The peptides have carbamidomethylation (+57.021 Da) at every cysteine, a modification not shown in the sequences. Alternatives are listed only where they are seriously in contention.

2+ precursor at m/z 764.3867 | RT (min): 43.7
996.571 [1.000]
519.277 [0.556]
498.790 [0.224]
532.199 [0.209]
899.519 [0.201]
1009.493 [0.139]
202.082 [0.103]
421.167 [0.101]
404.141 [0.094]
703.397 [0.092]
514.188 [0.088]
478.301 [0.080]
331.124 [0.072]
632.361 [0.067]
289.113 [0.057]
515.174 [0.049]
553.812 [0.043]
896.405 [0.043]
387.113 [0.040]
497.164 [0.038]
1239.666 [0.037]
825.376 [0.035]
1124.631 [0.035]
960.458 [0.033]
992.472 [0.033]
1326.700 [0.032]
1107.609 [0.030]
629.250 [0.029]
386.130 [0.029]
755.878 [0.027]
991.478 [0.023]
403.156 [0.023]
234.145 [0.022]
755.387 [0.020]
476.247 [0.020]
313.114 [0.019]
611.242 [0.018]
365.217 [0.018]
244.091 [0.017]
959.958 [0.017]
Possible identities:
  SNSDQPPVAIPSTSK | almost certain, 99%
Modified residues: none; Formula: C64H106N18O25; Mass error: +0.8 ppm; Matched intensity: 94%; Backbone bonds with an ion: 9 of 14; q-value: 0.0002; Species: Schizosaccharomyces pombe; Residues the ladder does not order: S1-N2, P7-V8, P11-T13, S14-K15
Peaks accounted for:
ion	m/z
y2+	234.145
y5+	519.277
y6+	632.361
y7+	703.397
y9+	899.519
y10+	996.571
y10++	498.790
y11+	1124.631
y12+	1239.666
y13+	1326.700
b2+	202.082
b3+	289.113
b4+	404.141
b5+	532.199
b6+	629.250
b8+	825.376
b9+	896.405
b10+	1009.493
y11-NH3+	1107.609
y11-H2O++	553.812
b4-H2O+	386.130
b4-NH3+	387.113
b5-H2O+	514.188
b5-NH3+	515.174
b6-H2O+	611.242
b10-H2O+	991.478
b10-NH3+	992.472
precursor-H2O++	755.387
precursor-NH3++	755.878
internal DQ	244.091
internal SDQ-H2O	313.114
internal SDQ	331.124
internal PPVA	365.217
internal PPVAI	478.301

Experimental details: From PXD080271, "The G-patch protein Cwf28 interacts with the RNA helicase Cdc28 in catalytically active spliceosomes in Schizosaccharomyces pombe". Taxon: Schizosaccharomyces pombe. The sample: strain: h- cwf28-TAP::KanMX4; genotype: Cwf28 C-terminally TAP-tagged; material: tandem affinity purification eluate from cells; treatment: bait: Cwf28-TAP; medium: YE + 5S, 32 °C; extract: tandem affinity purification, tryptic digest. Protein cleavage by trypsin. Fragmentation by HCD; spectra measured on LTQ Orbitrap Elite.